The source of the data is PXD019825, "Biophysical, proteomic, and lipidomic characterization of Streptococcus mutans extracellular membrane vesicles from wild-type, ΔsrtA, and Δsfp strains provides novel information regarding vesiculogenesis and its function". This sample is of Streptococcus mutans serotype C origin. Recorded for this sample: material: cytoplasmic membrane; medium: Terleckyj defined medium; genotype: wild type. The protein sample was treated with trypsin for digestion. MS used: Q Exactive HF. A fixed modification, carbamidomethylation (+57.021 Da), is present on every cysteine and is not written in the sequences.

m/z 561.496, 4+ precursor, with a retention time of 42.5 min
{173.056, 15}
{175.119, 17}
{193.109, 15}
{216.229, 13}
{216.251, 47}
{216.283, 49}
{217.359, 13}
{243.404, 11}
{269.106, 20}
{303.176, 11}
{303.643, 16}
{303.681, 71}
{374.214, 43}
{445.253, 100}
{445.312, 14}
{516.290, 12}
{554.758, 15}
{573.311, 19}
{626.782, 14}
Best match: HMLVDGHGNFGSMDGDGAAAQR
Reliability: 90%
Alternative assignments: none in contention
Explained intensity: 52%
Backbone bonds with an ion: 9 of 21
Organism: Streptococcus mutans
Neutral mass: 2241.955 Da
Ions assigned: 445.253 is y4; 374.214 is y3; 269.106 is b2; 573.311 is y6; 175.119 is y1; 554.758 is b10²⁺; 173.056 is DG internal; 626.782 is b12²⁺; 516.290 is y5; 303.176 is y2